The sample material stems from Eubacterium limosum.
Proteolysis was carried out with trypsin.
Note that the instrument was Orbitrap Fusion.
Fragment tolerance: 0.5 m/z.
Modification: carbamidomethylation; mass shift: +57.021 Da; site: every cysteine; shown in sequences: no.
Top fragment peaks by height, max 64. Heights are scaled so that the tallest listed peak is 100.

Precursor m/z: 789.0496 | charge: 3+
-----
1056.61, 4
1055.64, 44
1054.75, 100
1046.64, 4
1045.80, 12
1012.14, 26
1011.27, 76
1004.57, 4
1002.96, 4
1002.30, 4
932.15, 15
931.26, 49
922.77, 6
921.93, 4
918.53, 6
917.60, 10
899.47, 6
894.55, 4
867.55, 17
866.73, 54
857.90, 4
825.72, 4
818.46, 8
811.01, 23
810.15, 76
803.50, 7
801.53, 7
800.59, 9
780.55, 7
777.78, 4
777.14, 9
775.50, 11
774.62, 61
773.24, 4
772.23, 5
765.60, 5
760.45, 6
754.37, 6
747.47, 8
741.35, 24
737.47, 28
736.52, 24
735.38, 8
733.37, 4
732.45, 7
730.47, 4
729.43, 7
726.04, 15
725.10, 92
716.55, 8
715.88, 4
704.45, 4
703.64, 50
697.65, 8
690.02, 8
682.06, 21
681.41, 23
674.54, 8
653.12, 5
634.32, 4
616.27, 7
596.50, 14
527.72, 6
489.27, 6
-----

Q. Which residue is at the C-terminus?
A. Arginine, R.

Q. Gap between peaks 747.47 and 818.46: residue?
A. The residue mass of alanine (A) is 71.04, which matches the gap of 70.99.

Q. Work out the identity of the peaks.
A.
ion	m/z
y7	803.50
y11(2+)	596.50
y13(2+)	681.41
y14(2+)	725.10
y15(2+)	774.62
y16(2+)	810.15
y17(2+)	866.73
y18(2+)	931.26
y19(2+)	1011.27
y20(3+)	703.64
y21(3+)	741.35
b6	634.32
b7	747.47
b8	818.46
b10	1004.57
b6-H2O	616.27
b9-H2O	899.47
y6 or y14-NH3(2+)	716.55
y20(2+) or y10	1054.75

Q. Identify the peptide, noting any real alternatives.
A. SGLSCELAVSGLHGGHSGQEINR
ID confidence: 99%

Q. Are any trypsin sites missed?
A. There are none.

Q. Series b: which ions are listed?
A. b6, b7, b8 and b10.